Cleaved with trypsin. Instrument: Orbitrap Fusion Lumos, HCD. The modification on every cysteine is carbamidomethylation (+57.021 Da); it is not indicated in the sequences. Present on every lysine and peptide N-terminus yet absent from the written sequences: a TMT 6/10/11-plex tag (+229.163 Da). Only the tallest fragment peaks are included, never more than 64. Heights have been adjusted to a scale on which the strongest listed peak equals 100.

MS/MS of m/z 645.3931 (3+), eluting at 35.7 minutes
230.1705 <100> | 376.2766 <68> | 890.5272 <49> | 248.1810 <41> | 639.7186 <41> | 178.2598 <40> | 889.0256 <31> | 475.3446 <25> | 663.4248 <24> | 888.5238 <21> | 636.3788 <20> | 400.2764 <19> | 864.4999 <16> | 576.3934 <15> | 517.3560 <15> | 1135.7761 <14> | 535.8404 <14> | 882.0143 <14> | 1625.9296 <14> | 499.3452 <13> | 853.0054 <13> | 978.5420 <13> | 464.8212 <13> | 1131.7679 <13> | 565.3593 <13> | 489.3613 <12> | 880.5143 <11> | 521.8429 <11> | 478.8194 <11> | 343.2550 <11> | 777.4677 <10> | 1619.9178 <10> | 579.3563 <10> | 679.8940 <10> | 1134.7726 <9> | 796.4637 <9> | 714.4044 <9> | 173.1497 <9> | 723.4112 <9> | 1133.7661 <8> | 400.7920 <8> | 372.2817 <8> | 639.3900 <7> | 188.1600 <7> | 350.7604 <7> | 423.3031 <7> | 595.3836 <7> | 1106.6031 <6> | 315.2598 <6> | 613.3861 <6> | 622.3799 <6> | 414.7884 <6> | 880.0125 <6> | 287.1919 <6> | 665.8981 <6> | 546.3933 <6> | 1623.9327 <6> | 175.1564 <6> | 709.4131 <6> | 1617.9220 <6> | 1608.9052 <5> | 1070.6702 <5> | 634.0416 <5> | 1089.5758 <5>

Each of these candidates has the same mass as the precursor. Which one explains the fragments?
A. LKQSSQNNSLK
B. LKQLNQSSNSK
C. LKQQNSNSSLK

Which one? C, LKQQNSNSSLK. Matched b and y fragment ions: 10 for A, 6 for B and 19 for C.

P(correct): 0.99
Peak annotations: cleaved tag 230.1705 | a1 315.2598 | b1 343.2550 | b2(2+) 350.7604 | y1 376.2766 | b3(2+) 414.7884 | b4(2+) 478.8194 | y2 489.3613 | b5(2+) 535.8404 | y3 576.3934 | b6(2+) 579.3563 | b7(2+) 636.3788 | p-H2O(3+) 639.3900 | p-NH3(3+) 639.7186 | y4 663.4248 | b8(2+) 679.8940 | b9-H2O(2+) 714.4044 | b9(2+) 723.4112 | y5 777.4677 | y10(2+) 796.4637 | y6 864.4999 | y7 978.5420 | b5 1070.6702 | y8-NH3 1089.5758 | y8 1106.6031